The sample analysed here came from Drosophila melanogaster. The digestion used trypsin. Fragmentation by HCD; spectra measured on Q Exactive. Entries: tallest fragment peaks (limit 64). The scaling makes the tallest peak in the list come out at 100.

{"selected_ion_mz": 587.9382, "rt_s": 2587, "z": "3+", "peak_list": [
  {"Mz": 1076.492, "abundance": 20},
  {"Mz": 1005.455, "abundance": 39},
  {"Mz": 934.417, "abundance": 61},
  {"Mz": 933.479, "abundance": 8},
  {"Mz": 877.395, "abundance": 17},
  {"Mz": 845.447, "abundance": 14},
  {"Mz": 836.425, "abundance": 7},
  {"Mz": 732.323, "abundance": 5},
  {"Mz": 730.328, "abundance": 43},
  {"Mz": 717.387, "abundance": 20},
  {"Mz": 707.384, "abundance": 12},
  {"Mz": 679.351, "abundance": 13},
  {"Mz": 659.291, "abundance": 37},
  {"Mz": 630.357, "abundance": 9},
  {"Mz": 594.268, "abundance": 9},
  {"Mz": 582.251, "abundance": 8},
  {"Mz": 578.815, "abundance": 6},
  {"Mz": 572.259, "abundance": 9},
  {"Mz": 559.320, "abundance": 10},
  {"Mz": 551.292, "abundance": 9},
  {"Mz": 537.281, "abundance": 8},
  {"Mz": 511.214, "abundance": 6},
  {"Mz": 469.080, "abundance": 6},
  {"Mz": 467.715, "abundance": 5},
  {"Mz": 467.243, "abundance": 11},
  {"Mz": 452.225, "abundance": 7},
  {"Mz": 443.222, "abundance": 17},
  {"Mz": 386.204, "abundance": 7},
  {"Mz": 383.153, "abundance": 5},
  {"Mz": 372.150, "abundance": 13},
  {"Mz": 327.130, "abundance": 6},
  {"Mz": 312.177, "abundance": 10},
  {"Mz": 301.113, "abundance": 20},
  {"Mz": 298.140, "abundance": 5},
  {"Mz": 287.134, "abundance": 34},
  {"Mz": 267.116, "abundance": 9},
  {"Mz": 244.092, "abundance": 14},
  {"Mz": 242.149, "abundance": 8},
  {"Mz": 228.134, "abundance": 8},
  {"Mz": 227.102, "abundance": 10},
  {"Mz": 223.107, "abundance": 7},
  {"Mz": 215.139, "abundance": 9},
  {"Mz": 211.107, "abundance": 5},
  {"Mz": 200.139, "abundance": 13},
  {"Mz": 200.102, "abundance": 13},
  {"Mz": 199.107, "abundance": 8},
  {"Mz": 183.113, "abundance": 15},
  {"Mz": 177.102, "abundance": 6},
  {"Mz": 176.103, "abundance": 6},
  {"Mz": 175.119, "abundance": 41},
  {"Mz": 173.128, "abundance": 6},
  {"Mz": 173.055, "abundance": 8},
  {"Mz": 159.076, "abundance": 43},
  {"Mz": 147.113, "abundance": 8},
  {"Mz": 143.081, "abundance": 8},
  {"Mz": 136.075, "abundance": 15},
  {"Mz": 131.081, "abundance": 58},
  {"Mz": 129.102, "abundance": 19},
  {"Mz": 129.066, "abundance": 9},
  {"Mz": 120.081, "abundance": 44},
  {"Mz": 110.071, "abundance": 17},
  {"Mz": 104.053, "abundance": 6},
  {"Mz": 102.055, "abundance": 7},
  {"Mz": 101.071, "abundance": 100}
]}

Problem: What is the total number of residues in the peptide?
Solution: A total of 17 residues.

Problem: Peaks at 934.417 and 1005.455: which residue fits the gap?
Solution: Gap 71.038: alanine (A), residue mass 71.037.

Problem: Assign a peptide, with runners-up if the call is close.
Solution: SAQVGDQAAGFASEMHR (firm)

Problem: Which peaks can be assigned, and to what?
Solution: imm. Q = 101.07; imm. E = 102.06; imm. M = 104.05; imm. H = 110.07; imm. F = 120.08; internal-AG = 129.07; a2 = 131.08; internal-AA = 143.08; b2 = 159.08; internal-GD = 173.06; y1 = 175.12; internal-AQ = 200.10; internal-QV-CO = 200.14; internal-QV = 228.13; internal-DQ = 244.09; b3 = 287.13; internal-GDQ = 301.11; y2 = 312.18; internal-GDQA = 372.15; b4 = 386.20; b5 = 443.22; y8 2+ = 467.72; y4 = 572.26; y11-NH3 2+ = 594.27; y5 = 659.29; y6 = 730.33; y7 = 877.40; y8 = 934.42; y9 = 1005.46; y10 = 1076.49

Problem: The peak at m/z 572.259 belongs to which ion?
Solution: The peak at m/z 572.259 comes from y4, that is, the last 4 residues (EMHR), charge 1+.

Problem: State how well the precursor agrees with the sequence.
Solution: That is an error of +1.6 ppm, since the calculated m/z is 587.9373.

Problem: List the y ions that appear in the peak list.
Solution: y1, y2, y4, y5, y6, y7, y8, y9 and y10.